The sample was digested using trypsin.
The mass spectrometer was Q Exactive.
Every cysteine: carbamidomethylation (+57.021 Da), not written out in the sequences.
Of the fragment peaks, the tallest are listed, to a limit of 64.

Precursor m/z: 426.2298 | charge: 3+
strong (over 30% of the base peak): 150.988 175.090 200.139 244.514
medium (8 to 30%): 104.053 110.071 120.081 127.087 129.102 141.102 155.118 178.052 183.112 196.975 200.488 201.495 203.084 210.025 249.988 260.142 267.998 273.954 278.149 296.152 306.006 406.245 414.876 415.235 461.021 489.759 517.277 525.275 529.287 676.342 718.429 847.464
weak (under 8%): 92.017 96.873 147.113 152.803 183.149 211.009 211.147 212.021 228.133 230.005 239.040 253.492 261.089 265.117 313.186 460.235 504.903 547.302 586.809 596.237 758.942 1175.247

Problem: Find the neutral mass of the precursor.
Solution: It is 1275.668 Da, since (m/z − 1.00728) × 3 gives that value.

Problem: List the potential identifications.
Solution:
#1 NIAMEALQMKK - 0.98

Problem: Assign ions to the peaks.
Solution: 200.139: a(2), 847.464: y(7), 129.102: y(1)-H2O, 718.429: y(6), 406.245: y(3), 525.275: y(9)^2, 489.759: y(8)^2, 104.053: immonium M, 415.235: y(7)-H2O^2, 517.277: y(4)-NH3, 228.133: b(2), 147.113: y(1), 313.186: internal ALQ

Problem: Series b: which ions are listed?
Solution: b2.

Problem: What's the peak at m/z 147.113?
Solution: The identity of the m/z 147.113 peak is y(1): the last residue (K), charge 1+.

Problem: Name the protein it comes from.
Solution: MRB1 complex subunit MRB3010 (C3747_187g14, A0A2V2UYP9, Trypanosoma cruzi), residues 70 to 80 (other genes whose proteins hold it: 1).

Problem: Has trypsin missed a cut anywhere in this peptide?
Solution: Yes; the enzyme missed 1, after K10.